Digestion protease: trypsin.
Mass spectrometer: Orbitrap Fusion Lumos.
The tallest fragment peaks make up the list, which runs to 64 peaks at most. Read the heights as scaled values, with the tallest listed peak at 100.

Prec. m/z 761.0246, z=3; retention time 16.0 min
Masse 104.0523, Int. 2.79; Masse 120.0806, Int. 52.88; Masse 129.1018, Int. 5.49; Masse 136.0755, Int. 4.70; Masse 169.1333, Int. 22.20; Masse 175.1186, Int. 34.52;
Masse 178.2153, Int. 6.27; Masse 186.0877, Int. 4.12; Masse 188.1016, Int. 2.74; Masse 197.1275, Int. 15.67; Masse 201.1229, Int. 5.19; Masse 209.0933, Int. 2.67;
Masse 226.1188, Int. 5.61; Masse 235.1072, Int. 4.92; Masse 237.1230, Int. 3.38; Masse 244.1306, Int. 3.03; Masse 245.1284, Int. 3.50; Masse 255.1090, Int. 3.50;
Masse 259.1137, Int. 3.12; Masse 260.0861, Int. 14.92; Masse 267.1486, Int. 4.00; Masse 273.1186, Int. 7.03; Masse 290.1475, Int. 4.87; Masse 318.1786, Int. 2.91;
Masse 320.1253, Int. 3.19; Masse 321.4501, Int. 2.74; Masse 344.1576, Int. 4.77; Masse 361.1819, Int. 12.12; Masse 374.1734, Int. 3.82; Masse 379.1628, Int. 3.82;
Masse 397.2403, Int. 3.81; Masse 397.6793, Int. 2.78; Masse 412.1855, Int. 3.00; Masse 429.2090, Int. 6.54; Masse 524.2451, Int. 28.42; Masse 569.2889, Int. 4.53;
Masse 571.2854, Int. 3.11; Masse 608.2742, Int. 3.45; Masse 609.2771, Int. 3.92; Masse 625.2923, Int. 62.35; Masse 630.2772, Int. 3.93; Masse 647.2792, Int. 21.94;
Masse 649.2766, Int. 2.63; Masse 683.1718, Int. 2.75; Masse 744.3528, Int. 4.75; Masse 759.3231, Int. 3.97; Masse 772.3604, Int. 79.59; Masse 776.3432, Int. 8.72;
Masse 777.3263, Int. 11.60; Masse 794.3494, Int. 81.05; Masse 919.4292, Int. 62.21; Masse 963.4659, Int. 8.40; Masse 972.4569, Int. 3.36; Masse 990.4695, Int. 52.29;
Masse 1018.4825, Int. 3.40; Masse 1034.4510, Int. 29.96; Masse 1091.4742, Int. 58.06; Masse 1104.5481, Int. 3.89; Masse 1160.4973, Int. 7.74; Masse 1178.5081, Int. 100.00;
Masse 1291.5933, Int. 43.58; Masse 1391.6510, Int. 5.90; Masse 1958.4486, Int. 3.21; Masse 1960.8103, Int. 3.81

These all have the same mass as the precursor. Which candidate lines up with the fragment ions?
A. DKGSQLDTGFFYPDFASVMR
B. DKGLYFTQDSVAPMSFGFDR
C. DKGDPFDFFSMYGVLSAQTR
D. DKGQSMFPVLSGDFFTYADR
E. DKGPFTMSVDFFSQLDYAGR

The answer is DKGQSMFPVLSGDFFTYADR, option D.

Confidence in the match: very high
Interpreted peaks: immonium M = 104.05, immonium F = 120.08, immonium Y = 136.08, internal PV-CO = 169.13, y1 = 175.12, internal GQ = 186.09, internal PV = 197.13, internal LS = 201.12, b2-H2O = 226.12, internal YA = 235.11, b2 = 244.13, internal FP = 245.13, internal SGD = 260.09, y2-NH3 = 273.12, y2 = 290.15, internal GDF = 320.13, y3-NH3 = 344.16, y3 = 361.18, b7^2+ = 397.68, b4-NH3 = 412.19, b4 = 429.21, y4 = 524.25, internal PVLSGD = 569.29, y5 = 625.29, b6 = 647.28, y6 = 772.36, b7-H2O = 776.34, b7-NH3 = 777.33, b7 = 794.35, y7 = 919.43, b9-H2O = 972.46, b9 = 990.47, y8 = 1034.45, y9 = 1091.47, y10-H2O = 1160.50, y10 = 1178.51, y11 = 1291.59